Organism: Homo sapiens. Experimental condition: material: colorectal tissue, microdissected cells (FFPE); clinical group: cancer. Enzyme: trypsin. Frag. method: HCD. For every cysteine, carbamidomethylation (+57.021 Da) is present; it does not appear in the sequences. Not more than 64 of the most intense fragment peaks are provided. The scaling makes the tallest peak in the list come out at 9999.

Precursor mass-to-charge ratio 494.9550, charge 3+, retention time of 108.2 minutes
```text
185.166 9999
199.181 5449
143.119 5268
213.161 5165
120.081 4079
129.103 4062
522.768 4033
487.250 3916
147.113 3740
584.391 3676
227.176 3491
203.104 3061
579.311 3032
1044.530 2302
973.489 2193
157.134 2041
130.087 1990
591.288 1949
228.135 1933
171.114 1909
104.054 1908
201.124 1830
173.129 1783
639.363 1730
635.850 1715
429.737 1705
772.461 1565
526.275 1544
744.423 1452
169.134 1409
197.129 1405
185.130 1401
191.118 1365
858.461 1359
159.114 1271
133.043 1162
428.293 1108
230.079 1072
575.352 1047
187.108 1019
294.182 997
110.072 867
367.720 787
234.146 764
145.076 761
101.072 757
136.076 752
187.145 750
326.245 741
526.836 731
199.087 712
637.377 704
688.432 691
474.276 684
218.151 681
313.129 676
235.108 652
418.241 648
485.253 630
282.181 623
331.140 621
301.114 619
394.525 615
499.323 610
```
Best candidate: LVILAN(deam)NCPALRK 0.99
Modified residues: deamidation on N6
Elemental formula: C65H115N19O18S
Calculated mass: 1481.8388 Da
Precursor mass error: +2.9 ppm
Intensity explained: 45%
Assignments: y1-H2O 129.10, y1-NH3 130.09, imm C(cam) 133.04, y1 147.11, a2 185.17, b2 213.16, internal PAL 282.18, internal AN(deam)N 301.11, b3 326.25, y7 2+ 429.74, y8 2+ 487.25, y9 2+ 522.77, y10 2+ 579.31, y5 584.39, y11 2+ 635.85, y6 744.42, y7 858.46, y8 973.49, y9 1044.53